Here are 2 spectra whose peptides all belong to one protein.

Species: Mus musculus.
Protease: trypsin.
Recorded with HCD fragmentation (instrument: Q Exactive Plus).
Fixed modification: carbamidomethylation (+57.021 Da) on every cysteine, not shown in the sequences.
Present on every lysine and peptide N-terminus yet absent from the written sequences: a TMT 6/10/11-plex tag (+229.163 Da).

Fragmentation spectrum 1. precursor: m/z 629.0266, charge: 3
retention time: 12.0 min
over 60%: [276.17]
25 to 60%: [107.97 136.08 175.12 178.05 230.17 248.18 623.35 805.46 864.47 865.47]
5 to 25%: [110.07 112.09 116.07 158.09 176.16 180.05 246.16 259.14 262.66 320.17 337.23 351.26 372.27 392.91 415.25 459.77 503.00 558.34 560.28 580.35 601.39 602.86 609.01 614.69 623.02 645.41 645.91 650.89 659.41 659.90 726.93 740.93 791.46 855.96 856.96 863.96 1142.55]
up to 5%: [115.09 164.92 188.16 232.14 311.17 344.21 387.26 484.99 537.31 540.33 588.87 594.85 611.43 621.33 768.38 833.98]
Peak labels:
y1 175.12
y2 276.17
y6 768.38
y9 1142.55
b2²⁺ 372.27
b6²⁺ 602.86
b7²⁺ 659.41
b8²⁺ 740.93
b9²⁺ 805.46
y1-NH3 158.09
y2-NH3 259.14
b7-NH3²⁺ 650.89
parent-H2O³⁺ 623.02
parent-NH3³⁺ 623.35
immonium R-NH3 112.09
immonium Y 136.08
tag ion 230.17
b7²⁺+i 659.90
Match: KRPYNSIYETR, 0.99

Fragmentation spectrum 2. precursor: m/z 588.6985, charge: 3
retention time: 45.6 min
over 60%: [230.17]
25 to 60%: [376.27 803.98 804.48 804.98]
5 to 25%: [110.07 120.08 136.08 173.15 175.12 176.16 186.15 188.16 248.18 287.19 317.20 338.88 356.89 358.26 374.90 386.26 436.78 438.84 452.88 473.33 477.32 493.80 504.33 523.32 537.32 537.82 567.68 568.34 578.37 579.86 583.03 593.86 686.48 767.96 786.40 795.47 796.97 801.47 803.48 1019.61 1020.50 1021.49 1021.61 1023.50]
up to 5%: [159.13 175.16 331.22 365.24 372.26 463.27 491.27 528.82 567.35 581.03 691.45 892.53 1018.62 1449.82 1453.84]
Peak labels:
y1 376.27
y2 477.32
y3 578.37
y4 691.45
y6 892.53
b1 287.19
b2 386.26
b3²⁺ 372.26
b4²⁺ 436.78
b5²⁺ 493.80
b6²⁺ 537.32
b7²⁺ 593.86
a2 358.26
parent-NH3³⁺ 583.03
tag ion 230.17
Match: GVKENSITTK, 0.99

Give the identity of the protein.
Pre-mRNA-splicing factor SLU7 (Slu7, Q8BHJ9).

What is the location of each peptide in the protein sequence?
GVKENSITTK (105-114), KRPYNSIYETR (548-558).

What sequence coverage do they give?
Coverage by residue: 21 of 585 (4%).